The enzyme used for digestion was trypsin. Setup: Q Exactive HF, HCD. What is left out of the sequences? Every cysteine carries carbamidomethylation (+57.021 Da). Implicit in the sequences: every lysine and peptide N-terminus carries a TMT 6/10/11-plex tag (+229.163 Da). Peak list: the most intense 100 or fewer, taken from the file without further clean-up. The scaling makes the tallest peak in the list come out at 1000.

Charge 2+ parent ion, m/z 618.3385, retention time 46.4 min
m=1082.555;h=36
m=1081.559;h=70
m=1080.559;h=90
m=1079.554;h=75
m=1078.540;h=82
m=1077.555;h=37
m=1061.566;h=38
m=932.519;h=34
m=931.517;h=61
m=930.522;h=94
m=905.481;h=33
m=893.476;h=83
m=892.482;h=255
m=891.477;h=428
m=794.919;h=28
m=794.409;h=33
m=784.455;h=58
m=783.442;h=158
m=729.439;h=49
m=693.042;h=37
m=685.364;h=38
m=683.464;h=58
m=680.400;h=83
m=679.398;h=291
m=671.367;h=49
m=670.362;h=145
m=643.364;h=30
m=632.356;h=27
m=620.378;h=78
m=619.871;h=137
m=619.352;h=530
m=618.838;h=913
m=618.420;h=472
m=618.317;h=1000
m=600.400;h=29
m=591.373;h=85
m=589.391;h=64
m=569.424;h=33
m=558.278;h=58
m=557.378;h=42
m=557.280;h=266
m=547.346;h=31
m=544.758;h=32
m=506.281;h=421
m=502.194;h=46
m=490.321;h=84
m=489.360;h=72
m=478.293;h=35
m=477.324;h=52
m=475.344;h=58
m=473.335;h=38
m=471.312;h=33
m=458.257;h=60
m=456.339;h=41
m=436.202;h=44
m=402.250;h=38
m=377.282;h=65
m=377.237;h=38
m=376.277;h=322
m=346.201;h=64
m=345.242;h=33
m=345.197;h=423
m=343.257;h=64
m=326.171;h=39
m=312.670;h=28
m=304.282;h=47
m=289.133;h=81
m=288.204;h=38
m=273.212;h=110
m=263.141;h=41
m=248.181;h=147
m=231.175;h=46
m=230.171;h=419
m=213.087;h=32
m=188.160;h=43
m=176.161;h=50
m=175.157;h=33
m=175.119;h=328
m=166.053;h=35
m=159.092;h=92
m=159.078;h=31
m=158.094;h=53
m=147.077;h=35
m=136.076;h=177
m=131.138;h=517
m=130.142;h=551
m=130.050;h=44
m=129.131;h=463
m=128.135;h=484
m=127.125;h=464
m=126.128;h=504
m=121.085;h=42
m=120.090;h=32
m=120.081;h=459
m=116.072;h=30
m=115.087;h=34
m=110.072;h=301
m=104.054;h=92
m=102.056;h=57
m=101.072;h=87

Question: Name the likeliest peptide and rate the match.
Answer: DPDILFMR, confident

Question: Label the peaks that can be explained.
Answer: 175.119 y1 | 679.398 y5 | 794.409 y6 | 891.477 y7 | 345.197 b1 | 557.280 b3 | 670.362 b4 | 783.442 b5 | 930.522 b6 | 1061.566 b7 | 158.094 y1-NH3 | 289.133 y2-NH3 | 436.202 y3-NH3 | 326.171 int(PDI) | 104.054 Imm-M | 120.081 Imm-F | 230.171 whole tag | 126.128 reporter ion | 127.125 reporter ion | 128.135 reporter ion | 129.131 reporter ion | 130.142 reporter ion | 131.138 reporter ion | 121.085 Imm-F isotope | 231.175 whole tag isotope | 346.201 b1 isotope | 558.278 b3 isotope | 671.367 b4 isotope | 680.400 y5 isotope | 892.482 y7 isotope | 931.517 b6 isotope | 932.519 b6 2nd isotope